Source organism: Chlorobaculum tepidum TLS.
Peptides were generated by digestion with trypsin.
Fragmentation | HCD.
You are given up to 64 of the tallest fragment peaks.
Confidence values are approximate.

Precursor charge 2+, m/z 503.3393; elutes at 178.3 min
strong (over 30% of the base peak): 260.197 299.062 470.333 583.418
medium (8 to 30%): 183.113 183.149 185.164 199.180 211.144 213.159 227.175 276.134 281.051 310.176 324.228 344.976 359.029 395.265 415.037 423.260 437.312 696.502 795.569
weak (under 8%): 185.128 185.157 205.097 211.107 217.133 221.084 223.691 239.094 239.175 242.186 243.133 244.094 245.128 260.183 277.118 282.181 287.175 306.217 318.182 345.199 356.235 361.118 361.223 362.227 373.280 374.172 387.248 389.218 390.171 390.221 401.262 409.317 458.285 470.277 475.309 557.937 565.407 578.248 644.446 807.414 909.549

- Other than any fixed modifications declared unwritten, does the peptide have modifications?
  The answer is yes: cyclisation to pyroglutamate on the N-terminus.

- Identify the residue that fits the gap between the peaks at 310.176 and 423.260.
  Measured gap 113.084 versus residue mass 113.084: a match to leucine or isoleucine (L/I).

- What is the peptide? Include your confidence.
  [Gln->pyro-Glu]-QVVIIPILK (99%)

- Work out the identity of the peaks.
  m/z 183.113: a2
m/z 183.149: int(IP-CO)
m/z 185.164: int(VI-CO)
m/z 199.180: int(II-CO)
m/z 211.107: b2
m/z 211.144: int(IP)
m/z 213.159: int(VI)
m/z 227.175: int(II)
m/z 242.186: y2-H2O
m/z 260.197: y2
m/z 282.181: a3
m/z 310.176: b3
m/z 324.228: int(IIP)
m/z 373.280: y3
m/z 395.265: a4
m/z 423.260: b4
m/z 437.312: int(IIPI)
m/z 470.333: y4
m/z 583.418: y5
m/z 696.502: y6
m/z 795.569: y7

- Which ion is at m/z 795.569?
  The ion at m/z 795.569 is y7, corresponding to the last 7 residues (VIIPILK), charge 1+.